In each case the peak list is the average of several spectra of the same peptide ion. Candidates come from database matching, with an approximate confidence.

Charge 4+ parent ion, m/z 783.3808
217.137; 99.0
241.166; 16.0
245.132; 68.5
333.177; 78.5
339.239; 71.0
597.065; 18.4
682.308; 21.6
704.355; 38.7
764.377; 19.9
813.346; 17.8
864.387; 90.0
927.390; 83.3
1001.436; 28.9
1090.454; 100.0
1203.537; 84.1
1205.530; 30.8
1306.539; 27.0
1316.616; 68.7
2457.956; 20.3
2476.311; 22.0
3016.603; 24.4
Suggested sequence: KGMFSMMNYLLPLKGIASM(ox)HC(cam)SANVGEK
Match probability: 0.90
Could also be: none found
Formula: C135H220N36O39S5 | Monoisotopic mass: 3129.4942 Da | Intensity explained: 69% | Bonds covered: 11 of 27 | Taxon: Escherichia coli | Residues the ladder does not order: K1-M6, P12-I16, A17-M19, S22-V25, G26-K28
Assignments: y3 333.177 | int PLK 339.239 | b6 682.308 | y7 704.355 | b7 813.346 | y8 864.387 | b8 927.390 | y9 1001.436 | b9 1090.454 | b10 1203.537 | y12 1306.539 | b11 1316.616

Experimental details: Origin (species): Escherichia coli. Fragment ions were generated by HCD.